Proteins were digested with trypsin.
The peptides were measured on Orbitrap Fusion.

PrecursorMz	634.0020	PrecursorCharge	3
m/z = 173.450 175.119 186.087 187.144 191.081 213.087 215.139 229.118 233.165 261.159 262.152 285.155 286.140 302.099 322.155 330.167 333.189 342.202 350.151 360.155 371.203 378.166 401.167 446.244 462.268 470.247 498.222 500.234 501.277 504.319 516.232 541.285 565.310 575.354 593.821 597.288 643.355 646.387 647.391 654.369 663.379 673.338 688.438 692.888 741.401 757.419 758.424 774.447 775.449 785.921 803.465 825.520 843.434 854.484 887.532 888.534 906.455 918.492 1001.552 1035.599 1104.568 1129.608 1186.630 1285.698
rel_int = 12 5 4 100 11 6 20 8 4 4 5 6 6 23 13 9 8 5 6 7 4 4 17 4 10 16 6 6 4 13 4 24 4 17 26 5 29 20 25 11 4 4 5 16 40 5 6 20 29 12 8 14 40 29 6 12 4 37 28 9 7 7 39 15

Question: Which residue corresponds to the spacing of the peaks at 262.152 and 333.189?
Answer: The gap is 71.037, which matches alanine (A), residue mass 71.037.

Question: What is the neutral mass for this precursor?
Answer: 1898.984 Da, calculated as (m/z − 1.00728) × 3.

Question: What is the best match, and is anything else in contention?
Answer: TLDGEVVGQFLSIAHASR [confident, 99%]

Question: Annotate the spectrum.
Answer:
175.119 → y1
186.087 → int GQ
187.144 → a2
215.139 → b2
229.118 → int LD
233.165 → int FL-28
261.159 → int FL
262.152 → y2
285.155 → int VGQ
286.140 → int LDG
302.099 → int DGE
330.167 → b3
333.189 → y3
371.203 → y7(2+)
401.167 → int DGEV
470.247 → y4
498.222 → b5-18
501.277 → y9(2+)
516.232 → b5
541.285 → y5
565.310 → y10(2+)
593.821 → y11(2+)
597.288 → b6-18
643.355 → y12(2+)
654.369 → y6
692.888 → y13(2+)
741.401 → y7
785.921 → y15(2+)
843.434 → y16(2+)
854.484 → y8
1001.552 → y9
1129.608 → y10
1186.630 → y11
1285.698 → y12

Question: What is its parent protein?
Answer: NUMOD1 domain-containing DNA-binding protein (WMQ36_18940, A0ABV1D9I6, Enterocloster hominis), residues 89 to 106.

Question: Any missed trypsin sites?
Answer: None present.